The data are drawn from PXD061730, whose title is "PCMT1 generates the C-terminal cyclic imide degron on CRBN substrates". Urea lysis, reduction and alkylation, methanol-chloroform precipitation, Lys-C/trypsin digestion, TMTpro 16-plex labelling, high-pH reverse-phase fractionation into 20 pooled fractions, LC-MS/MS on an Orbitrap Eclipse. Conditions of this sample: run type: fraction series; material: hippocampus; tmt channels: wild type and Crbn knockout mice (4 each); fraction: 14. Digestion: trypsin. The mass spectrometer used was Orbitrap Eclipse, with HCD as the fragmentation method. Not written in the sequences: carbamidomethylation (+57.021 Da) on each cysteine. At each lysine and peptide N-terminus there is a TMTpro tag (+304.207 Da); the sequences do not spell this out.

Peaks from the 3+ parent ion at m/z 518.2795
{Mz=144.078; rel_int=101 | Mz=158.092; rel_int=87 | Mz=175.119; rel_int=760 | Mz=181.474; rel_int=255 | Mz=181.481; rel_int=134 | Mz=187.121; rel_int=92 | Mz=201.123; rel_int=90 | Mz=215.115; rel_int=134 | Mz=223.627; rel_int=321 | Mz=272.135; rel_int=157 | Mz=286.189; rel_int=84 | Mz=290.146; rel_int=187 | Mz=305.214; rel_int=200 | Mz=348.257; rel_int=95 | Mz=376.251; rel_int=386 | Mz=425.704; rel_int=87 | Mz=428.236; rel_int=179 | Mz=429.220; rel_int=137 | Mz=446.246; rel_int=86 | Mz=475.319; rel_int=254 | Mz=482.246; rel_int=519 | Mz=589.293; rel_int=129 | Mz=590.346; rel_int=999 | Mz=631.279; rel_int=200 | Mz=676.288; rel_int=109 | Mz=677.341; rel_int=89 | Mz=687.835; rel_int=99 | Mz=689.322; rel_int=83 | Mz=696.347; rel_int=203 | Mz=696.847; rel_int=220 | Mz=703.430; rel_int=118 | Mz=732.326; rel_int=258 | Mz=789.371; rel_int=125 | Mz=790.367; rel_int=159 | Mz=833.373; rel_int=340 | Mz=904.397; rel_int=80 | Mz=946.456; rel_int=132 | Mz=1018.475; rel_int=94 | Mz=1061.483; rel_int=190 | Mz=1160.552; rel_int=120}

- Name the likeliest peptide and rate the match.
  AVDITTSDRDR, confident, 99%

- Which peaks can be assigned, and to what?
  158.092 y1-NH3
175.119 y1
215.115 y3-NH3++
223.627 y3++
272.135 y2-H2O
290.146 y2
305.214 intact tag
348.257 a1
376.251 b1
425.704 y7++
428.236 y3-H2O
429.220 y3-NH3
446.246 y3
475.319 b2
482.246 y8++
589.293 y10++
590.346 b3
631.279 y5-NH3
703.430 b4
732.326 y6-NH3
833.373 y7-NH3
946.456 y8-NH3
1061.483 y9-NH3
1160.552 y10-NH3

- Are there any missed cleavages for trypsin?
  1, C-terminal to R9.

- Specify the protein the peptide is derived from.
  Indian hedgehog protein (IHH, Q14623, Homo sapiens), residues 150 to 160; it is shared, with other genes numbering 3.

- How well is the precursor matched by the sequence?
  The mass error is -0.7 ppm, as the calculated m/z is 518.2799.